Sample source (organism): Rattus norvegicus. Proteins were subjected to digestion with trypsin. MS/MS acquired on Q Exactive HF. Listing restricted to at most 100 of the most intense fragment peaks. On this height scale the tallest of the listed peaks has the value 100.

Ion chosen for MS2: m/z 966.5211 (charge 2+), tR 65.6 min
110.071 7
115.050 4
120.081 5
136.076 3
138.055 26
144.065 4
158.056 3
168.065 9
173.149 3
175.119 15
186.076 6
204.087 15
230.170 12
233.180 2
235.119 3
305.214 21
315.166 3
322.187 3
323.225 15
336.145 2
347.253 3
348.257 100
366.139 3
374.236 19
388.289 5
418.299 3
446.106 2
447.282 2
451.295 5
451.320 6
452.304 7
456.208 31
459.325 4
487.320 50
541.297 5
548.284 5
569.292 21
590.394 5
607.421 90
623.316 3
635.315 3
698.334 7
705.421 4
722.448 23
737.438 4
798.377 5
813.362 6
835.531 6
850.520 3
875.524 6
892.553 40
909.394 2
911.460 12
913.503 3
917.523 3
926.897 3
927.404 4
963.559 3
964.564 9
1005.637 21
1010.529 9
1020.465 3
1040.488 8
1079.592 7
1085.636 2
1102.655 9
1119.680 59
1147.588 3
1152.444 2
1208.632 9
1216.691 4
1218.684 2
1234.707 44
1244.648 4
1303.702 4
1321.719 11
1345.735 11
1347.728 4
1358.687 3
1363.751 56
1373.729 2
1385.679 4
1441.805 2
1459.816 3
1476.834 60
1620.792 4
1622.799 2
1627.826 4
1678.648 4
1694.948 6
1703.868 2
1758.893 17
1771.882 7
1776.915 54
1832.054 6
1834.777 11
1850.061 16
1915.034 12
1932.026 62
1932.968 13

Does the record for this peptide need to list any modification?
Modified: yes (a TMTpro tag on the N-terminus, trioxidation on C1 and a TMTpro tag on K10).

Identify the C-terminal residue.
R, that is, arginine.

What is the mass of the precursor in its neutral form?
Multiplying (m/z − 1.00728) by 2 gives a neutral mass of 1931.028 Da.

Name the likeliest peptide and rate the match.
[+304.2071]-C[+47.9847]LEDNLGIDK[+304.2071]R 90%

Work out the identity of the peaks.
  175.119 y1
  607.421 y2
  722.448 y3
  835.531 y4
  892.553 y5
  1005.637 y6
  1119.680 y7
  1234.707 y8
  1363.751 y9
  1476.834 y10
  456.208 b1
  569.292 b2
  698.334 b3
  813.362 b4
  927.404 b5
  1040.488 b6
  590.394 y2-17
  705.421 y3-17
  875.524 y5-17
  1102.655 y7-17
  1216.691 y8-18
  1345.735 y9-18
  1459.816 y10-17
  909.394 b5-18
  541.297 a2
  1932.026 precursor
  305.214 tag ion